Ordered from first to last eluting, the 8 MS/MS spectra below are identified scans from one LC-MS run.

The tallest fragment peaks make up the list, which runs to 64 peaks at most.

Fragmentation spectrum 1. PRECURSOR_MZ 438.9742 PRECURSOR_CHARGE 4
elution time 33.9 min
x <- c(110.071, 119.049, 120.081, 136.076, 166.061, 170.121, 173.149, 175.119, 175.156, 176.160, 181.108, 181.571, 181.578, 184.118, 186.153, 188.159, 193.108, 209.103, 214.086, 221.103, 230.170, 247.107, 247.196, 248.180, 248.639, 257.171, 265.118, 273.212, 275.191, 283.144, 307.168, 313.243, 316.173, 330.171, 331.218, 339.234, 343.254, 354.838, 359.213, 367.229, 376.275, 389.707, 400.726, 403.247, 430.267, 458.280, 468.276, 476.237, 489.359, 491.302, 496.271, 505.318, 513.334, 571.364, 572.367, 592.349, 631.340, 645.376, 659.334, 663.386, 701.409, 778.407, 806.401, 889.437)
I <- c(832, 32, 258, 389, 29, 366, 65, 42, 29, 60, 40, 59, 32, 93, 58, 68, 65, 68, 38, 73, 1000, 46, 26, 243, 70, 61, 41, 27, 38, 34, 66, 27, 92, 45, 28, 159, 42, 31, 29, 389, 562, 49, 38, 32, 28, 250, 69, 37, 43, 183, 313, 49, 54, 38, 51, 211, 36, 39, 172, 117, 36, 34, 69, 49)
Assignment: [TMT6plex]-HEYFM[Oxidation]HATDK[TMT6plex]
Probability: 99%
Not ruled out: -
Labelled peaks: {"110.071": "imm H", "120.081": "imm F", "136.076": "imm Y", "181.108": "internal HA-CO", "184.118": "b1²⁺", "209.103": "internal HA", "230.170": "intact tag", "248.639": "b2²⁺", "330.171": "b3²⁺", "339.234": "a1", "367.229": "b1", "376.275": "y1", "400.726": "y5²⁺", "468.276": "a2", "491.302": "y2", "496.271": "b2", "592.349": "y3", "631.340": "a3", "645.376": "y4-H2O", "659.334": "b3", "663.386": "y4", "778.407": "a4", "806.401": "b4", "889.437": "b5-CH4SO"}

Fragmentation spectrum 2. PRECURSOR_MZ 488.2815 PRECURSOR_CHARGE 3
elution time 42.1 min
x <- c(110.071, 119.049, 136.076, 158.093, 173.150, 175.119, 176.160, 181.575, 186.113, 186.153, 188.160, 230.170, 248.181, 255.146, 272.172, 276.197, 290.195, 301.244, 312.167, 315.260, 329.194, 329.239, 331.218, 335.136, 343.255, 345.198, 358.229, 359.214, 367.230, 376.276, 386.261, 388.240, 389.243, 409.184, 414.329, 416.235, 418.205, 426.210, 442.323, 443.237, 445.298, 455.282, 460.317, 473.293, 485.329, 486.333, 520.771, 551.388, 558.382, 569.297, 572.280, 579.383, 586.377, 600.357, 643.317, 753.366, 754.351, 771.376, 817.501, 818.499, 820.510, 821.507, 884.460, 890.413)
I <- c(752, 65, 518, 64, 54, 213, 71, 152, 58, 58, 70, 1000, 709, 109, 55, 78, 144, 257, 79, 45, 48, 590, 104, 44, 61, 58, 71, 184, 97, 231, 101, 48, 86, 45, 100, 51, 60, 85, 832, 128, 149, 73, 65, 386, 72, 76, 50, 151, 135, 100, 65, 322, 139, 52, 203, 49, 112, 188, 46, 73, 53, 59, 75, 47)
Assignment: [TMT6plex]-VIHIQAENGPR
Probability: 99%
Not ruled out: -
Labelled peaks: {"110.071": "imm H", "158.093": "y1-NH3", "175.119": "y1", "230.170": "intact tag", "255.146": "y2-NH3", "272.172": "y2", "290.195": "b3²⁺", "301.244": "a1", "312.167": "y3-NH3", "329.194": "y3", "329.239": "b1", "414.329": "a2", "426.210": "y4-NH3", "442.323": "b2", "443.237": "y4", "551.388": "a3", "572.280": "y5", "579.383": "b3", "643.317": "y6", "753.366": "y7-H2O", "754.351": "y7-NH3", "771.376": "y7", "884.460": "y8"}

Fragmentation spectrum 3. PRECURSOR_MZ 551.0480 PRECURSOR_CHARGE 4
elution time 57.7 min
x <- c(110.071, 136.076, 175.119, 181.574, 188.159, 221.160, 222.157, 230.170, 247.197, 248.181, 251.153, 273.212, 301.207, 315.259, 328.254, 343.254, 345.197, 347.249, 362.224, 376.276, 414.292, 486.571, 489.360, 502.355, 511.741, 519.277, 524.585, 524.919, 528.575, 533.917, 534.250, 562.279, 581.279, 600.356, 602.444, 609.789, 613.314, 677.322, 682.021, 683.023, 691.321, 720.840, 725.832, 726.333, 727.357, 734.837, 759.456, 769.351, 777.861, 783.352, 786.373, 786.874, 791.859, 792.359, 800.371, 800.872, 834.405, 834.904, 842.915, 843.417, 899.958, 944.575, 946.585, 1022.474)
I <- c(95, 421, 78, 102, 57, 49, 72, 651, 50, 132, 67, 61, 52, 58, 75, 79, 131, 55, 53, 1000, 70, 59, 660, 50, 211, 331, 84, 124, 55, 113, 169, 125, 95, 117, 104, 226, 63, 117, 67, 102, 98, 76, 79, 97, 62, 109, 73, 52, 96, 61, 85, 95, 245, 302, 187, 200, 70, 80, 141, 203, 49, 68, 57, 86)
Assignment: [TMT6plex]-DRENYDRGYSNLLK[TMT6plex]
Probability: 90%
Not ruled out: -
Labelled peaks: {"136.076": "imm Y", "230.170": "intact tag", "251.153": "b2²⁺", "345.197": "b1", "376.276": "y1", "489.360": "y2", "511.741": "b6²⁺", "533.917": "b11³⁺", "534.250": "b11³⁺ 13C", "581.279": "b7-NH3²⁺", "602.444": "y3", "609.789": "b8-NH3²⁺", "613.314": "b3-NH3", "691.321": "b9-NH3²⁺", "727.357": "b4-NH3", "734.837": "b10-NH3²⁺", "791.859": "b11-NH3²⁺", "792.359": "b11-NH3²⁺ 13C", "800.371": "b11²⁺", "800.872": "b11²⁺ 13C", "1022.474": "b6"}

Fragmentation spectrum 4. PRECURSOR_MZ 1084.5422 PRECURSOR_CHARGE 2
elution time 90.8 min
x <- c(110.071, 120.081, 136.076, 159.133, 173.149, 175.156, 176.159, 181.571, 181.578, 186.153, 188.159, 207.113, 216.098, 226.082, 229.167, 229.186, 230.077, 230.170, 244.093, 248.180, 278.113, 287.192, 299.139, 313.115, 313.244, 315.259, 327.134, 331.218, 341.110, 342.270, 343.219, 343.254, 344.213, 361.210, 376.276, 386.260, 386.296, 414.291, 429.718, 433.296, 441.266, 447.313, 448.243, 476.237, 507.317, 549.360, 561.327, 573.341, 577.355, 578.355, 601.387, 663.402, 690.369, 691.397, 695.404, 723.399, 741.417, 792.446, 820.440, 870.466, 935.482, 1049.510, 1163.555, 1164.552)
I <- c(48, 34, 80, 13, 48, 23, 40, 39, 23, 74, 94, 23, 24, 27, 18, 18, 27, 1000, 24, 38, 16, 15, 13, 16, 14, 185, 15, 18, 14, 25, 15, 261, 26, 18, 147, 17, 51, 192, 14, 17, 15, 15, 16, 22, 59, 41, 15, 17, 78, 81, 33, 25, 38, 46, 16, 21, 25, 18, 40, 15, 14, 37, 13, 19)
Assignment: [TMT6plex]-LAYNENDNTYYAMK[TMT6plex]
Probability: 99%
Not ruled out: -
Labelled peaks: {"136.076": "imm Y", "230.170": "intact tag", "315.259": "a1", "343.254": "b1", "376.276": "y1", "386.296": "a2", "414.291": "b2", "507.317": "y2", "549.360": "a3", "561.327": "y3-NH3", "577.355": "b3", "578.355": "y3", "663.402": "a4", "691.397": "b4", "741.417": "y4", "792.446": "a5", "820.440": "b5", "1049.510": "b7", "1163.555": "b8", "1164.552": "b8 13C"}

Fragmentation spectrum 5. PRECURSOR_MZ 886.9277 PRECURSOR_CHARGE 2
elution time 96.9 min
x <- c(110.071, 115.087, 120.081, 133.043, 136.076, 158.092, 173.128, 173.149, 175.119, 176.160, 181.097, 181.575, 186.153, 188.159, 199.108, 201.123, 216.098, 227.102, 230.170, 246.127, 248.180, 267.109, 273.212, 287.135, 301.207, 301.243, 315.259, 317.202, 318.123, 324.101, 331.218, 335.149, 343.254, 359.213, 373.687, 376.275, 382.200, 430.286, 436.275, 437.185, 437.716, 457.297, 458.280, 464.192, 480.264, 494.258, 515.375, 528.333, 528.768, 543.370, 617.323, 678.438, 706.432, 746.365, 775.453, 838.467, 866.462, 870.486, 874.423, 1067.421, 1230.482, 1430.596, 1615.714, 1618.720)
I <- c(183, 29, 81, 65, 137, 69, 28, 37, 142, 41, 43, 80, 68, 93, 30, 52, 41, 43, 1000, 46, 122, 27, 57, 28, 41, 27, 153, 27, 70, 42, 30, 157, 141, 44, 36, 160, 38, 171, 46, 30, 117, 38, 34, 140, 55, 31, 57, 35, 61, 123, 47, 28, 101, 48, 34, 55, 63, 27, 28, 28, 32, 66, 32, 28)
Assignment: [TMT6plex]-ISLYC[Carbamidomethyl]LSQDEC[Carbamidomethyl]R
Probability: 99%
Not ruled out: -
Labelled peaks: {"133.043": "imm C(cam)", "136.076": "imm Y", "158.092": "y1-NH3", "175.119": "y1", "230.170": "intact tag", "315.259": "a1", "318.123": "y2-NH3", "335.149": "y2", "343.254": "b1", "430.286": "b2", "437.185": "internal LYC[Carbamidomethyl]", "464.192": "y3", "515.375": "a3", "543.370": "b3", "678.438": "a4", "706.432": "b4", "838.467": "a5", "866.462": "b5", "1067.421": "y8", "1230.482": "y9", "1430.596": "y11"}

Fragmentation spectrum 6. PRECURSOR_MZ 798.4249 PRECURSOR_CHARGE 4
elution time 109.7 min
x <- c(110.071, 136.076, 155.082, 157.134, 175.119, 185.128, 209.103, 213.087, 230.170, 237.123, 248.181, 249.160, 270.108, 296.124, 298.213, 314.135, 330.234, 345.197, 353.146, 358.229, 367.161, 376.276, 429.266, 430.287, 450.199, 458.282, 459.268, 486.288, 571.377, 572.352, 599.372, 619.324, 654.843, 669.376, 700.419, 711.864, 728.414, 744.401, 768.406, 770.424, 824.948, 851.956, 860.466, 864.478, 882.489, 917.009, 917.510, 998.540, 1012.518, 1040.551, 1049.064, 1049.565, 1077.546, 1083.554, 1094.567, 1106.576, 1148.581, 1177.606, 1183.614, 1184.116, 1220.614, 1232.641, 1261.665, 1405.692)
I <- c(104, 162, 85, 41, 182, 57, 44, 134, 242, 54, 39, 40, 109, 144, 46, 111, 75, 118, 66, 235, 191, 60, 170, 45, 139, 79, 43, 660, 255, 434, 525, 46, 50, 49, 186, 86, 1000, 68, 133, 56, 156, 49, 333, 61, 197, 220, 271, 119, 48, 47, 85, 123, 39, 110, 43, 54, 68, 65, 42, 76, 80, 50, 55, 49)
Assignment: [TMT6plex]-QAGIEPGPDTYLALLNAHAERGDIGQVR
Probability: 99%
Not ruled out: -
Labelled peaks: {"110.071": "imm H", "136.076": "imm Y", "155.082": "internal PG", "157.134": "internal LA-CO", "175.119": "y1", "185.128": "internal LA", "209.103": "internal AH", "213.087": "internal PD", "230.170": "intact tag", "270.108": "internal GPD", "296.124": "internal PDT-H2O", "298.213": "internal LAL", "314.135": "internal PDT", "330.234": "a1", "358.229": "b1", "367.161": "internal PGPD", "429.266": "b2", "459.268": "y4", "486.288": "b3", "571.377": "a4", "572.352": "y5", "599.372": "b4", "619.324": "y11²⁺", "654.843": "y12²⁺", "700.419": "a5", "711.864": "y13²⁺", "728.414": "b5", "744.401": "y7", "768.406": "y14²⁺", "824.948": "y15²⁺", "851.956": "y16-NH3²⁺", "860.466": "y16²⁺", "864.478": "b7-H2O", "882.489": "b7", "917.009": "y17²⁺", "917.510": "y17²⁺ 13C", "998.540": "y18²⁺", "1012.518": "y9-NH3", "1040.551": "y19-NH3²⁺", "1049.064": "y19²⁺", "1049.565": "y19²⁺ 13C", "1077.546": "b9-NH3", "1083.554": "y10-NH3", "1094.567": "b9", "1106.576": "y20²⁺", "1177.606": "b10-H2O", "1183.614": "y22²⁺", "1184.116": "y22²⁺ 13C", "1220.614": "y11-NH3", "1405.692": "y13-NH3"}

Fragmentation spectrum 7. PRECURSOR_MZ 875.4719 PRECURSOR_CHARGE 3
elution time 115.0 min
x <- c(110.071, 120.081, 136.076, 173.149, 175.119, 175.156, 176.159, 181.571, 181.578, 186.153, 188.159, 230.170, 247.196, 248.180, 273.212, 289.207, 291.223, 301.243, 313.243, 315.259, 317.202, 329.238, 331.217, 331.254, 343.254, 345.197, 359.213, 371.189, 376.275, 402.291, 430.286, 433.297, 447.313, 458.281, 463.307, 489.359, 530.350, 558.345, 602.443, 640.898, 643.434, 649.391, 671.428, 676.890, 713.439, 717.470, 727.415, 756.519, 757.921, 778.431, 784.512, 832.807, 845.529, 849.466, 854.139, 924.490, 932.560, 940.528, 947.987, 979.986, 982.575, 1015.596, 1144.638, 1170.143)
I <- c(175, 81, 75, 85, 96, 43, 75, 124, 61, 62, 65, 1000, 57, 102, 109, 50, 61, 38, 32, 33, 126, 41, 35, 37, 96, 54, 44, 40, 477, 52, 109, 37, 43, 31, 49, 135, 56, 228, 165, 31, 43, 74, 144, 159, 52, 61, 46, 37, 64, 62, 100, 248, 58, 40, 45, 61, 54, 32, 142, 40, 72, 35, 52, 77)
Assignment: [TMT6plex]-SLQLLM[Oxidation]DRVDEM[Oxidation]SQDIIK[TMT6plex]
Probability: 99%
Not ruled out: -
Labelled peaks: {"230.170": "intact tag", "289.207": "a1", "317.202": "b1", "376.275": "y1", "402.291": "a2", "430.286": "b2", "489.359": "y2", "530.350": "a3", "558.345": "b3", "602.443": "y3", "643.434": "a4", "671.428": "b4", "717.470": "y4", "756.519": "a5", "784.512": "b5", "845.529": "y5", "854.139": "precursor-CH4SO³⁺", "932.560": "y6", "982.575": "b7-CH4SO", "1015.596": "y7-CH4SO", "1144.638": "y8-CH4SO"}

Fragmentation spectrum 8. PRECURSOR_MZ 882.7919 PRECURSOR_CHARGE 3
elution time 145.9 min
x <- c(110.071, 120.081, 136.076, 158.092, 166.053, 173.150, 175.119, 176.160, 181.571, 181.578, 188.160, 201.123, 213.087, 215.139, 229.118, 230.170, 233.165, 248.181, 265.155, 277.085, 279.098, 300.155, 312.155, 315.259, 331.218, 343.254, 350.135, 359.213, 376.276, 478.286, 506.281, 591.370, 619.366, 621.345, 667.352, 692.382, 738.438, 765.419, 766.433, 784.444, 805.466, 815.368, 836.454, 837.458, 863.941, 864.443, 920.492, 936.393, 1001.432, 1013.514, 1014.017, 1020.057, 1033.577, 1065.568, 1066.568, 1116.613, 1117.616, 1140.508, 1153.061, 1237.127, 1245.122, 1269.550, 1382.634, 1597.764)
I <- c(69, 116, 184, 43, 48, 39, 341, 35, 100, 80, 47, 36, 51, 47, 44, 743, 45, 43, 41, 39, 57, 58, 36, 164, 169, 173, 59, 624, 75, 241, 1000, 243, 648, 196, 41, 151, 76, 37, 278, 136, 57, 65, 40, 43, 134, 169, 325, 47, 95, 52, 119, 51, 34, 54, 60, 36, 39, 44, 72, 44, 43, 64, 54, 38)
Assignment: [TMT6plex]-IYDALDITLIERGESFYQDR
Probability: 90%
Not ruled out: -
Labelled peaks: {"120.081": "imm F", "136.076": "imm Y", "158.092": "y1-NH3", "175.119": "y1", "230.170": "intact tag", "300.155": "internal DAL", "315.259": "a1", "343.254": "b1", "350.135": "internal YDA", "621.345": "b3", "692.382": "b4", "805.466": "b5", "815.368": "y6", "863.941": "y14²⁺", "864.443": "y14²⁺ 13C", "920.492": "b6", "1001.432": "y8", "1013.514": "y17²⁺", "1014.017": "y17²⁺ 13C", "1033.577": "b7", "1116.613": "b8-H2O", "1117.616": "b8-H2O 13C", "1140.508": "y9-NH3", "1269.550": "y10-NH3", "1382.634": "y11-NH3"}

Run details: Organism: Mus musculus. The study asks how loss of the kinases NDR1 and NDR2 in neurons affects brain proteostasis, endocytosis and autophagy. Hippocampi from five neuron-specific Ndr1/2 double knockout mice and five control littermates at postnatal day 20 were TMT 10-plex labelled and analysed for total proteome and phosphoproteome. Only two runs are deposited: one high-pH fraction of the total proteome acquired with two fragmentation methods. Experimental condition: strain: C57BL/6J background; material: hippocampus; time: postnatal day 20; extract: total proteome (phospho-enrichment flow-through), high-pH reversed-phase fraction; tmt mix: 5 control and 5 Ndr1/2 double knockout hippocampi; fraction: high-pH fraction 4. Protease for the digest: trypsin. Acquisition: HCD on Orbitrap Eclipse.